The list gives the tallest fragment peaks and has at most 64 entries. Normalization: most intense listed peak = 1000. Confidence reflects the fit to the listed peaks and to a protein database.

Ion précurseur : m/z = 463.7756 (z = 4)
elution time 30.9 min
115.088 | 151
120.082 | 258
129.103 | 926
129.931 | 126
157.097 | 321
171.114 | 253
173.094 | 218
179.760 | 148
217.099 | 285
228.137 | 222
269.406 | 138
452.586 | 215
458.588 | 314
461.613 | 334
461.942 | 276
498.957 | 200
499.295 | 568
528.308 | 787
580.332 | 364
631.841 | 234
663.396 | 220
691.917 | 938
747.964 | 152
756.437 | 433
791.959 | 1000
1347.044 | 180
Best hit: LGVAEGSLKPVLDELRR
Assignment confidence: fairly high, 90%
Mods: none; Molecular formula: C81H142N24O25; Share of listed intensity explained: 69%; Source protein: CBS domain-containing protein (C3Y92_10935, A0A4P6I1P3); Order not fixed by the main ion series: S7-K9, P10-R17
Ion assignments: 791.959 is y14^2 | 691.917 is y12^2 | 129.103 is int(GV-CO) | 528.308 is y14^3 | 499.295 is y8^2 | 756.437 is y13^2 | 580.332 is y16^3 | 461.613 is y12^3 | 157.097 is int(GV) | 171.114 is b2 | 228.137 is int(GVA) | 663.396 is y11^2

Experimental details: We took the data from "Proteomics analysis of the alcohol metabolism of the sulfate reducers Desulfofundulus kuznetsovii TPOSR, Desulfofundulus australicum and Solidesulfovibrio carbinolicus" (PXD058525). Conditions of this sample: material: cells; genotype: wild type; treatment: electron donor: methanol; dose: 20 mM; medium: sulfate basal medium with cobalt and vitamin B12; time: mid-exponential phase. For digestion, trypsin was used. Mass spectrometer Orbitrap Exploris 480, fragmentation HCD.